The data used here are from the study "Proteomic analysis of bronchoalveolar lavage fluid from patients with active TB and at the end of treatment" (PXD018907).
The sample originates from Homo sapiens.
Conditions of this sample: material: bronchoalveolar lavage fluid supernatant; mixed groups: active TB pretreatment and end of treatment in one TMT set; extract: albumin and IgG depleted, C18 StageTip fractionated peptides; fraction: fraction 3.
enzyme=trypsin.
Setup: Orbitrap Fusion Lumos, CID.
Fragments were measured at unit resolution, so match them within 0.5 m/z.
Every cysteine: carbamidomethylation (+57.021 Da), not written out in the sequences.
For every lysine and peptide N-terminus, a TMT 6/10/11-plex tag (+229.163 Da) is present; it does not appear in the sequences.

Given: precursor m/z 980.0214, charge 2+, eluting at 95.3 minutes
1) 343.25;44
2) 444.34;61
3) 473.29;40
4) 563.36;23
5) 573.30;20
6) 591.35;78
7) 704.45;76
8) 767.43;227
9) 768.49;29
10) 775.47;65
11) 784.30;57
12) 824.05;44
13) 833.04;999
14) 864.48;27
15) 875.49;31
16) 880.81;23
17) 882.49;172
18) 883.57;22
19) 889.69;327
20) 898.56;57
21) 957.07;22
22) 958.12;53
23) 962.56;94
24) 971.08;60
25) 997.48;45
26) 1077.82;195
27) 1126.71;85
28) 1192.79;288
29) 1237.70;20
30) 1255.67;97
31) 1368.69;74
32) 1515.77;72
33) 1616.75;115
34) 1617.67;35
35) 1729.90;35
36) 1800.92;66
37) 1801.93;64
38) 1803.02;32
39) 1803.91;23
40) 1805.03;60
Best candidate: LTFLEEDDKDLY 99%
Calculated mass: 1958.0290 Da
Mass error: -0.4 ppm
Share of listed intensity explained: 80%
Bond coverage: 11 of 11
Neutral mass: 1958.028 Da
Peak identities:
b1 343.25
b2 444.34
a3 563.36
b3-H2O 573.30
b3 591.35
b4 704.45
y4 767.43
y4 M+1 768.49
b9 2+ 775.47
b10 2+ 833.04
y5-H2O 864.48
y5 882.49
y5 M+1 883.57
b11 2+ 889.69
b6 962.56
p-H2O 2+ 971.08
y6 997.48
y7 1126.71
b8 1192.79
y8-H2O 1237.70
y8 1255.67
y9 1368.69
y10 1515.77
y11 1616.75
y11 M+1 1617.67